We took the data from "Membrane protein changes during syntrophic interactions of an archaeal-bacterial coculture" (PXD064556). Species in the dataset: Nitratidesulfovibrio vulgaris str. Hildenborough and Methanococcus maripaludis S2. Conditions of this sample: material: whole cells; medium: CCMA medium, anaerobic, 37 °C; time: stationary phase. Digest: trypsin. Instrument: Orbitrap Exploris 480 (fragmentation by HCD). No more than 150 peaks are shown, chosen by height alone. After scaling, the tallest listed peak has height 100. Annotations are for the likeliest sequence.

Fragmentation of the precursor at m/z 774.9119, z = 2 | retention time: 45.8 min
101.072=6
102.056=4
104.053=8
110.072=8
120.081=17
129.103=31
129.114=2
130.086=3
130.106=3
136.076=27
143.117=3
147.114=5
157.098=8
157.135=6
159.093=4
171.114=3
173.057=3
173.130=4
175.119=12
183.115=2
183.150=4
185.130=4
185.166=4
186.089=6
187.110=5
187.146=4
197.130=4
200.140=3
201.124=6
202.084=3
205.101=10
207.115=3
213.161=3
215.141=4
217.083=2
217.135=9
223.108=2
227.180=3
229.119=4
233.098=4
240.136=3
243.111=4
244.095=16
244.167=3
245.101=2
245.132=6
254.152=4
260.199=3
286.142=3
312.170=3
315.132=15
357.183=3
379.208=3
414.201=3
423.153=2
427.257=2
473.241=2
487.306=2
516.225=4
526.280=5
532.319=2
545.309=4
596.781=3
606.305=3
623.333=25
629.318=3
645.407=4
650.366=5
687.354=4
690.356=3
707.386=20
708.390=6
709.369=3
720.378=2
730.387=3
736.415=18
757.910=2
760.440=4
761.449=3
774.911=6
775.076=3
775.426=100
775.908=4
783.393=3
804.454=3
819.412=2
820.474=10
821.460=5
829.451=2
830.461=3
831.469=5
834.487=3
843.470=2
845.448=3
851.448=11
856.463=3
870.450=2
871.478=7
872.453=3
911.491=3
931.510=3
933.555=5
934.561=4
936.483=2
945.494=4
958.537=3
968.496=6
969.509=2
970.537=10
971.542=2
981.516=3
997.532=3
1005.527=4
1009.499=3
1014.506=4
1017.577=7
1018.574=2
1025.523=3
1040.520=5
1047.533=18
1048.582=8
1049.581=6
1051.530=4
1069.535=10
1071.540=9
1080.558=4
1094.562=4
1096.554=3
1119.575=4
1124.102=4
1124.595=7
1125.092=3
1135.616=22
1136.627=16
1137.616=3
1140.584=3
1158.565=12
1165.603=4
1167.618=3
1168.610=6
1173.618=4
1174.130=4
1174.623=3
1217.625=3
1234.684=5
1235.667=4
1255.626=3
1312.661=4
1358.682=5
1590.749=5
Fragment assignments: 175.119 is y_1, 487.306 is y_4, 650.366 is y_5, 707.386 is y_6, 820.474 is y_7, 933.555 is y_8, 1048.582 is y_9, 1135.616 is y_10, 1234.684 is y_11, 173.057 is b_2, 244.095 is b_3, 315.132 is b_4, 414.201 is b_5, 690.356 is y_6-NH3, 1158.565 is b_12-NH3, 774.911 is p++, 101.072 is imm(Q), 129.114 is imm(R), 136.076 is imm(Y), 245.101 is b_3 13C, 708.390 is y_6 13C, 934.561 is y_8 13C, 1049.581 is y_9 13C, 1136.627 is y_10 13C
Peptide: N[+0.9840]GAAVSDLLGYLAQR - 98%
PTMs: deamidation on N1
Monoisotopic mass: 1547.7944 Da
Precursor error: +9.6 ppm
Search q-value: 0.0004
From protein: Uncharacterized protein (DVU_0851, Q72DS8)
Species: Nitratidesulfovibrio vulgaris
Order not fixed by the main ion series: N1-G2, L12-Q14